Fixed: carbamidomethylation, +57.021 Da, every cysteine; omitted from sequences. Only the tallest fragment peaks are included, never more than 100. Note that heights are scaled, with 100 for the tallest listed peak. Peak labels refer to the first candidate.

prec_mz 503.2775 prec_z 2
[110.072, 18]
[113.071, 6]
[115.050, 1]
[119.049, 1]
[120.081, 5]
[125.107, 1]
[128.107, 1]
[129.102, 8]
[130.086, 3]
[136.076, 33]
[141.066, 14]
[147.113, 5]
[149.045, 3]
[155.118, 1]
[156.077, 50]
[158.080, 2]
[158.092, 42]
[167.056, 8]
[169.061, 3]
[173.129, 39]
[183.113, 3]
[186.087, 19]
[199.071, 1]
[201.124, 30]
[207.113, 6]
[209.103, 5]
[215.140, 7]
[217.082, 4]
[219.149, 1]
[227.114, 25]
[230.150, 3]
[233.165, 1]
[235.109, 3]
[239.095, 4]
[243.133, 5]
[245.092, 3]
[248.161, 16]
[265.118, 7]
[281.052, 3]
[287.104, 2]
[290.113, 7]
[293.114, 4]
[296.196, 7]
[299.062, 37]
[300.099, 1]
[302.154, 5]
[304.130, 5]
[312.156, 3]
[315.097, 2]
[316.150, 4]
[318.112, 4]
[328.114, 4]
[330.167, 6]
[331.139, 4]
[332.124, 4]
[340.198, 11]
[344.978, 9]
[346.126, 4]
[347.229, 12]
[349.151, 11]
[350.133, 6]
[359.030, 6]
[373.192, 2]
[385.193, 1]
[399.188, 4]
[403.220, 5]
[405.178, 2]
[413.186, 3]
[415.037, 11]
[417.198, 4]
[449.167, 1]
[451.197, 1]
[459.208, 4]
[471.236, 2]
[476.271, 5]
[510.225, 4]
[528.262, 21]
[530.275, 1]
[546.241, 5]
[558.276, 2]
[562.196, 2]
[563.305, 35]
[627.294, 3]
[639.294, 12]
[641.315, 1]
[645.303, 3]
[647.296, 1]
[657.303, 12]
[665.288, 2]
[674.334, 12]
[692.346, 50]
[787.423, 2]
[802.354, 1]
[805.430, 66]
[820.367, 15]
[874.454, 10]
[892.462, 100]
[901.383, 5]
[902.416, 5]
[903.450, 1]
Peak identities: y1 147.113, y2 248.161, y3 347.229, y4 476.271, y5 563.305, y6 692.346, y7 805.430, y7^2 403.220, y8 892.462, b2 201.124, y1-18 129.102, y1-17 130.086, y2-18 230.150, y6-18 674.334, y7-18 787.423, y8-18 874.454, b2-18 183.113, b3-18 296.196, b6-18 641.315, a2 173.129, internal Q(+0.98)S-18 199.071, internal LQ(+0.98)-28 215.140, internal Q(+0.98)S 217.082, internal LQ(+0.98) 243.133, internal SLQ(+0.98)-18 312.156, internal SEV 316.150, internal Q(+0.98)SE-18 328.114, internal SLQ(+0.98) 330.167, internal Q(+0.98)SE 346.126, internal SLQ(+0.98)S 417.198, internal LQ(+0.98)SE 459.208
Sequence: ISLQ(+0.98)SEVTK [high, 99%]
Elemental formula: C43H76N10O17
Precursor mass error: +1.4 ppm
Bond coverage: 8 of 8
Protein match: Translin-associated factor X-interacting protein 1 (TSNAXIP1, Q2TAA8)
Residues: 167-175
Species: Homo sapiens
Precursor neutral mass: 1004.540 Da
Order taken from the database: none

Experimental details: Sample organism: Homo sapiens. Protein digestion was performed with trypsin. MS2 fragmentation method: HCD.